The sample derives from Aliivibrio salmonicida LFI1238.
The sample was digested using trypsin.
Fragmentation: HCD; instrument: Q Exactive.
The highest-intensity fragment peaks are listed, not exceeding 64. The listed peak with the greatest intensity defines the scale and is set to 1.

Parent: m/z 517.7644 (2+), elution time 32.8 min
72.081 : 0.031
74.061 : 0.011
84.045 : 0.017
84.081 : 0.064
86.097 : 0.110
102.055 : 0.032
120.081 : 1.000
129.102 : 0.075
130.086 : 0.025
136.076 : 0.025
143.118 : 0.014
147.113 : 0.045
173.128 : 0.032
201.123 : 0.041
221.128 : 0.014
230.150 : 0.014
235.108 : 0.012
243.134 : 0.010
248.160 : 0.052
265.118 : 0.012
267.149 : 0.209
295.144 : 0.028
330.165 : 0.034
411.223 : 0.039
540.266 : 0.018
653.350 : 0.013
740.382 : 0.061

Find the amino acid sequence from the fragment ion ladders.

The precursor has m/z 517.7644 and charge 2+, which gives a neutral mass of 1033.514 Da.

y ladder, starting at 19.018 for water plus a proton, read from the C-terminus:
y1 147.113: +128.095 = K
y2 248.160: +101.047 = T
y3 411.223: +163.063 = Y
y4 540.266: +129.043 = E
y5 653.350: +113.084 = L/I
y6 740.382: +87.032 = S
Taking the last y ion from MH+ leaves 294.14 = a gap consistent with F + F

From these steps alone: {294.14}SLEYTK. L = Leu or Ile.

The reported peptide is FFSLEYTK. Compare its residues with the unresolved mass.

294.14: FF, 294.137 by calculation
Calculated mass 1033.512 Da; observed 1033.514 Da.

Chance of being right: 99%
Annotated peaks: Imm-T (74.06); Imm-E-18 (84.05); Imm-K-17 (84.08); Imm-L/I (86.10); Imm-E (102.06); Imm-F (120.08); y1-18 (129.10); y1-17 (130.09); Imm-Y (136.08); y1 (147.11); internal-SL-28 (173.13); internal-SL (201.12); y2-18 (230.15); internal-FS (235.11); internal-LE (243.13); y2 (248.16); internal-YT (265.12); a2 (267.15); b2 (295.14); internal-SLE (330.17); y3 (411.22); y4 (540.27); y5 (653.35); y6 (740.38)